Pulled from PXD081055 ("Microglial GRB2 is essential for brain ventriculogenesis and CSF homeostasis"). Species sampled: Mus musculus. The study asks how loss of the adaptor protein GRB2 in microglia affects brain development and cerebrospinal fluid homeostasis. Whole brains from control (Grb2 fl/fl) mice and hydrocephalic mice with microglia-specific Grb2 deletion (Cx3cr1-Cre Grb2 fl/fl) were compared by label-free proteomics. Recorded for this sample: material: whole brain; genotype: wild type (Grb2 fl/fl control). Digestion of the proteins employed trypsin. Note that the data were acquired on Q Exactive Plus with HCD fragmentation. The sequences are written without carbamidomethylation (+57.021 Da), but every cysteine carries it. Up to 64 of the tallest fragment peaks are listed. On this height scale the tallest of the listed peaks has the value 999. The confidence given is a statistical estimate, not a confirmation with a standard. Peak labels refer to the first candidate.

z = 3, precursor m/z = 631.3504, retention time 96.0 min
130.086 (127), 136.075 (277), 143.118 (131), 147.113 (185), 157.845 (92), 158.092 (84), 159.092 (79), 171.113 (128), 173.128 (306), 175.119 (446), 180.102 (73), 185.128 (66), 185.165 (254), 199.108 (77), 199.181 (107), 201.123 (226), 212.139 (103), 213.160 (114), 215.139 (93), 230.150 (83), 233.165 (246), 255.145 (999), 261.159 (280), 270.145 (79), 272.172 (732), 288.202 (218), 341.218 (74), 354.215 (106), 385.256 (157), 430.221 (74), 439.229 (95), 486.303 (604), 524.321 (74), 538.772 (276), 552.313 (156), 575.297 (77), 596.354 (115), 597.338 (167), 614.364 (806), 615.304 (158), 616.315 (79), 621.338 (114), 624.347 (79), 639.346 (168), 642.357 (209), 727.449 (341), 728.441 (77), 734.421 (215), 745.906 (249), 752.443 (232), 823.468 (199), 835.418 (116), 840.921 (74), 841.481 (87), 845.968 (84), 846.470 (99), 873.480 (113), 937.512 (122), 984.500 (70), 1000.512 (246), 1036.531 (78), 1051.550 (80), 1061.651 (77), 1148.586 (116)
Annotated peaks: 175.12 = y1 +R; 272.17 = y2 +P; 385.26 = y3 +L; 486.30 = y4 +T; 614.36 = y5 +Q; 727.45 = y6 +L; 841.48 = y7 +N; 846.47 = y15++; 201.12 = b2 +SL; 439.23 = b4 +TH; 552.31 = b5 +L; 639.35 = b6 +S; 823.47 = b8 +LA; 937.51 = b9 +N; 1051.55 = b10 +N; 158.09 = y1-NH3; 255.15 = y2-NH3; 596.35 = y5-H2O; 597.34 = y5-NH3; 621.34 = b6-H2O; 734.42 = b7-H2O; 173.13 = a2; 524.32 = a5; 185.13 = LA internal; 215.14 = LT internal
Candidate: SLTHLSLANNNLQTLPR
Certainty: 0.99
Runners-up: none in contention
PTMs: none
Protein's organism: Mus musculus
Neutral mass: 1891.029 Da